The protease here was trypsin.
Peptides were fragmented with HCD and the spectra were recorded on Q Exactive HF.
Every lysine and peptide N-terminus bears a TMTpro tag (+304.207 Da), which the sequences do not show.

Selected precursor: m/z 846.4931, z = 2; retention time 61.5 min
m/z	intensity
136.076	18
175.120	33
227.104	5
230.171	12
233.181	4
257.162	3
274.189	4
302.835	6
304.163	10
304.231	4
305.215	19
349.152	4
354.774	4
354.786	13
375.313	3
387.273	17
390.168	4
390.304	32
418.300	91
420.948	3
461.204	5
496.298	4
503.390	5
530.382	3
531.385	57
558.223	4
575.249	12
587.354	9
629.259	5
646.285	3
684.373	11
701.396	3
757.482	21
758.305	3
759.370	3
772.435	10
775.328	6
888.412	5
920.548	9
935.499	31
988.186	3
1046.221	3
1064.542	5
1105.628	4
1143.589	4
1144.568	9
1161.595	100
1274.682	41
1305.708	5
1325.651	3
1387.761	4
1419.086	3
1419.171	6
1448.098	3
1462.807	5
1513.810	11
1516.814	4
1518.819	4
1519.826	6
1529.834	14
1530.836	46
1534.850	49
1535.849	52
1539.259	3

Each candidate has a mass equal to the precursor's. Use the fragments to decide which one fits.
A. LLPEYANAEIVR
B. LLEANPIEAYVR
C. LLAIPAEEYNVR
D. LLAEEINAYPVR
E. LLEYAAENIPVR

A, namely LLPEYANAEIVR.

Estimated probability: 99%
Fragment ions:
136.076  imm Y
175.120  y1
227.104  int(PE)
257.162  y2-17
274.189  y2
305.215  tag ion
349.152  int(YAN)
387.273  y3
390.168  int(PEY)
390.304  a1
418.300  b1
461.204  int(PEYA)
503.390  a2
531.385  b2
575.249  int(PEYAN)
587.354  y5
646.285  int(PEYANA)
684.373  y6-17
701.396  y6
757.482  b4
772.435  y7
920.548  b5
935.499  y8
1064.542  y9
1105.628  b7
1143.589  y10-18
1144.568  y10-17
1161.595  y10
1274.682  y11
1305.708  b9